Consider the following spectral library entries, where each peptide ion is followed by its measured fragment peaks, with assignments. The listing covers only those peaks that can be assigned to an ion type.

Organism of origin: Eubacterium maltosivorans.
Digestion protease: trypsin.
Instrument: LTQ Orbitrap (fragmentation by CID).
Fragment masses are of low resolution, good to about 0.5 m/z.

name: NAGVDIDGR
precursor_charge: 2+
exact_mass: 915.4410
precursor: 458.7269
mz: [158.01, 169.02, 232.14, 243.05, 347.28, 440.22, 449.75, 575.38, 674.20, 675.11, 731.45, 732.54, 802.47]
h: [15.2, 4.6, 5.5, 28.2, 13.9, 36.2, 100.0, 84.7, 9.8, 5.5, 47.1, 3.8, 16.9]
ann: ["a_2 or y_1-17", "b_2-17", "y_2", "b_3", "y_3", "b_5-17", "parent-18^2", "y_5", "y_6", "y_6 iso1", "y_7", "y_7 iso1", "y_8"]
Confidence in the match: very high, 98%

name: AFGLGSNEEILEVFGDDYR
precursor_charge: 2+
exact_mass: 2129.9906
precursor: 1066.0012
mz: [338.22, 435.22, 453.21, 772.22, 871.52, 872.60, 928.38, 983.28, 1000.55, 1018.29, 1056.82, 1113.45, 1260.53, 1359.49, 1489.59, 1563.72, 1598.52, 1678.75, 1685.70, 1724.72, 1793.70, 1912.84, 1956.63]
h: [66.6, 4.7, 6.7, 100.0, 39.9, 6.1, 3.7, 5.6, 32.8, 22.1, 44.0, 73.3, 55.1, 45.3, 10.8, 7.3, 5.1, 13.9, 20.7, 4.7, 13.9, 5.9, 40.8]
ann: ["y_2", "y_3-18", "y_3", "y_6", "y_7", "y_7 iso1", "y_16^2", "y_8-17", "y_8", "b_10", "parent-18^2", "y_9", "b_12", "b_13", "b_14-17", "b_15", "y_13", "b_16", "y_14", "y_15-18", "b_17", "y_17", "b_18"]
Confidence in the match: very high, 99%

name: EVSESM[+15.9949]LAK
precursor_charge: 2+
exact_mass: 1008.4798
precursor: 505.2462
mz: [147.15, 211.01, 391.11, 478.18, 495.98, 565.31, 781.35, 782.54]
h: [2.9, 2.6, 25.8, 14.7, 100.0, 24.0, 21.1, 4.7]
ann: ["y_1", "b_2-18", "y_7^2", "y_4", "parent-18^2", "y_5", "y_7", "y_7 iso1"]
Confidence in the match: very high, 98%